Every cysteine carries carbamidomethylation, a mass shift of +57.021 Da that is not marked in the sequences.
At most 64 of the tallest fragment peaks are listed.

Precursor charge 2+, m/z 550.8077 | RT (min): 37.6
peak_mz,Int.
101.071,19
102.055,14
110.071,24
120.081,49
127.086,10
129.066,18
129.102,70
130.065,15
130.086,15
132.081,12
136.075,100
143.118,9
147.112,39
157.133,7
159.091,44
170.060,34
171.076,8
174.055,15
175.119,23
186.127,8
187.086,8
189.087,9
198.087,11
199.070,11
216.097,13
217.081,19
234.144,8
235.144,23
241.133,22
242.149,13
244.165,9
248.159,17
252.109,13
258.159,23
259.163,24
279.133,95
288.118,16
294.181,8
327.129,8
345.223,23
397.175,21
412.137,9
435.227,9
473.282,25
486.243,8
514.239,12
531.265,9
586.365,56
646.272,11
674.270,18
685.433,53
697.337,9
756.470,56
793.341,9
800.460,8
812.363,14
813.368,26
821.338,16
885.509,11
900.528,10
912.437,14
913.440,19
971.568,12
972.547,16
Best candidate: GASEAVLQGIR (confidence 0.99)
Modifications: none
Elemental formula: C46H81N15O16
Precursor mass error: +2.1 ppm
Cleavages seen: 8 of 10
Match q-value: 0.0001
Observed mass: 1099.601 Da
Peak labels: 101.071 = a2, 102.055 = imm E, 129.066 = b2, 175.119 = y1, 198.087 = b3-H2O, 216.097 = b3, 288.118 = internal ASE, 327.129 = b4-H2O, 345.223 = y3, 473.282 = y4, 586.365 = y5, 685.433 = y6, 756.470 = y7, 885.509 = y8, 972.547 = y9

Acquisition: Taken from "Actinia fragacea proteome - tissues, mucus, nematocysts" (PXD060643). The analysed material came from Actinia fragacea. Sample details: material: nematocysts; extract: SDT buffer protein extract, trypsin digest. Enzyme: trypsin. The experiment used Q Exactive HF as its mass spectrometer.